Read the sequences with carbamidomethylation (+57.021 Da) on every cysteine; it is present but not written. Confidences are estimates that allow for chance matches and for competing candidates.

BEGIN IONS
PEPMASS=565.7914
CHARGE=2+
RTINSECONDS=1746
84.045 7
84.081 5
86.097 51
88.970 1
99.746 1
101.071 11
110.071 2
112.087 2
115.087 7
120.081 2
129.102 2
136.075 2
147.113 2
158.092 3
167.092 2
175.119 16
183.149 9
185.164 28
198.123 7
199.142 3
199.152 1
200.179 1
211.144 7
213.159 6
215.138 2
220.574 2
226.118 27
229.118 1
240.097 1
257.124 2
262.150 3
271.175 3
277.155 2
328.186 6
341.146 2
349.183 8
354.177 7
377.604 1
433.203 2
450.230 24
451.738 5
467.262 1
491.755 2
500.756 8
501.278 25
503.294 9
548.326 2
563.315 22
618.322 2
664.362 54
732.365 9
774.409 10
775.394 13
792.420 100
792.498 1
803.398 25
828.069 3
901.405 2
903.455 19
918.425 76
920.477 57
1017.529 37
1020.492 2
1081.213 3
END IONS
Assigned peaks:
| m/z | ion |
|---|---|
| 175.119 | y1 +R |
| 262.150 | y2 +S |
| 503.294 | y4 +QI |
| 618.322 | y5 +D |
| 732.365 | y6 +N |
| 803.398 | y7 +A |
| 918.425 | y8 +D |
| 213.159 | b2 +VI |
| 328.186 | b3 +D |
| 158.092 | y1-NH3 |
| 901.405 | y8-NH3 |
| 185.164 | a2 |
| 84.045 | immonium Q-NH3 |
| 86.097 | immonium L/I |
| 101.071 | immonium Q |
| 112.087 | immonium R-NH3 |
Call: VIDANDQISR, 99%
Formula: C46H79N15O18
Theoretical neutral mass: 1129.5728 Da
Explained intensity: 34%
Cleavages seen: 7 of 9
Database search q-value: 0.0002
From protein: Neuroblast differentiation-associated protein AHNAK (A0A913KUR9)
Residues: 1086-1095
Species: Schistosoma mansoni
Precursor neutral mass: 1129.568 Da
Order taken from the database: V1-I2, Q7-I8
Looks chimeric with: LPQQTLTSSR (2+), giving b2 211.144, y3 349.183, y4 450.230, b4 467.262, y5 563.315, y6 664.362, y7 792.420, y8 920.477, y9 1017.529

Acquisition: The sample was obtained from Schistosoma mansoni. Dissected worm fragments were sonicated, denatured with RapiGest, reduced, alkylated and trypsin-digested; 700 ng of peptides per run were separated over a 90 min gradient on a Q Exactive HF in positive mode with Top16 DDA. Recorded for this sample: material: esophageal fragment of adult worm; time: adult, 45 days after mouse infection. Protein cleavage by trypsin. The data come from Q Exactive HF.